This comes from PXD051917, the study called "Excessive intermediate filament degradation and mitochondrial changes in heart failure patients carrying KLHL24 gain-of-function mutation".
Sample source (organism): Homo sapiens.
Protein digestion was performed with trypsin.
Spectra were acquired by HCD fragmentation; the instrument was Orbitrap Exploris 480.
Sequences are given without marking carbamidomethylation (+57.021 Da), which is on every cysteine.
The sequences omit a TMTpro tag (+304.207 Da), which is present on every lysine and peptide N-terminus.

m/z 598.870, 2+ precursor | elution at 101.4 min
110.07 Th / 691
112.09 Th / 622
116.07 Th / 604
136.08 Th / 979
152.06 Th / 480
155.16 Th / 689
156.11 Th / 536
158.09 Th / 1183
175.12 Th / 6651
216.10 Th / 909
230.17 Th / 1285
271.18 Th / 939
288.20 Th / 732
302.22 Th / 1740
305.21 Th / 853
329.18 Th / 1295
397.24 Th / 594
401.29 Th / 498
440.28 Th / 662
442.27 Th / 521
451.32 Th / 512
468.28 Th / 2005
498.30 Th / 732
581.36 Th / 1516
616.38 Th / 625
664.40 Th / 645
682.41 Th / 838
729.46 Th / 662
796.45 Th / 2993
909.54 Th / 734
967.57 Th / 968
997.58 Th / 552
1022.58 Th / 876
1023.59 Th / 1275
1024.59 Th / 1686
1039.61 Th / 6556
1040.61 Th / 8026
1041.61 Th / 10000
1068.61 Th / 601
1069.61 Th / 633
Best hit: YITNLLR, probability 99%
Molecular formula: C49[13C]7H94N12[15N]2O14; Matched intensity: 40%; Cleavages seen: 6 of 6; Species: Homo sapiens; Observed mass: 1195.725 Da
Ions assigned:
175.12	y1
288.20	y2
401.29	y3
616.38	y5
729.46	y6
468.28	b1
581.36	b2
682.41	b3
796.45	b4
909.54	b5
158.09	y1-NH3
271.18	y2-NH3
498.30	y4-NH3
664.40	b3-H2O
440.28	a1
329.18	int. ITN
442.27	int. ITNL
112.09	immonium R-NH3
136.08	immonium Y
305.21	cleaved tag